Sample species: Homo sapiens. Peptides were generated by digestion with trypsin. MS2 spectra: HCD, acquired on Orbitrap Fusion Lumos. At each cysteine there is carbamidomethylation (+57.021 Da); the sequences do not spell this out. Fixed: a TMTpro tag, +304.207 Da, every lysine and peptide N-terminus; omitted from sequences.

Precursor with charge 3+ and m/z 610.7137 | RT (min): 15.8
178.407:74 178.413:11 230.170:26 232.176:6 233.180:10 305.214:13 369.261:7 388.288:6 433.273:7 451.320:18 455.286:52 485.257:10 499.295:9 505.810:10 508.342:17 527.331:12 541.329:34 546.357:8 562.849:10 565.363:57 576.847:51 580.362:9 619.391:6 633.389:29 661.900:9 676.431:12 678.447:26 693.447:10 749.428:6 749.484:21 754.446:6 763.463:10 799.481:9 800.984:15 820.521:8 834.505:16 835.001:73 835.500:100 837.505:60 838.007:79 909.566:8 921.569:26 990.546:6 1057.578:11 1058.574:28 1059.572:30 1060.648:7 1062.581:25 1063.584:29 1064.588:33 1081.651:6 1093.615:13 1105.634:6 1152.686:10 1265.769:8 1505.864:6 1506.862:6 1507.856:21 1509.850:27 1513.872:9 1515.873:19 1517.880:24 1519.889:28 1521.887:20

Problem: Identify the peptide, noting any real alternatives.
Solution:
  KGDTAALGGK, probability 99%

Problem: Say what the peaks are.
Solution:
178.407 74 ?
178.413 11 ?
230.170 26 ?
232.176 6 ?
233.180 10 ?
305.214 13 tag ion
369.261 7 b1(2+)
388.288 6 ?
433.273 7 ?
451.320 18 y1
455.286 52 b3(2+)
485.257 10 ?
499.295 9 ?
505.810 10 b4(2+)
508.342 17 y2
527.331 12 ?
541.329 34 b5(2+)
546.357 8 ?
562.849 10 ?
565.363 57 y3
576.847 51 b6(2+)
580.362 9 ?
619.391 6 ?
633.389 29 b7(2+)
661.900 9 b8(2+)
676.431 12 ?
678.447 26 y4
693.447 10 ?
749.428 6 ?
749.484 21 y5
754.446 6 ?
763.463 10 ?
799.481 9 ?
800.984 15 ?
820.521 8 y6
834.505 16 ?
835.001 73 ?
835.500 100 ?
837.505 60 ?
838.007 79 ?
909.566 8 b3
921.569 26 y7
990.546 6 ?
1057.578 11 ?
1058.574 28 ?
1059.572 30 ?
1060.648 7 ?
1062.581 25 ?
1063.584 29 ?
1064.588 33 ?
1081.651 6 b5
1093.615 13 y9
1105.634 6 ?
1152.686 10 b6
1265.769 8 b7
1505.864 6 ?
1506.862 6 ?
1507.856 21 ?
1509.850 27 ?
1513.872 9 ?
1515.873 19 ?
1517.880 24 ?
1519.889 28 ?
1521.887 20 ?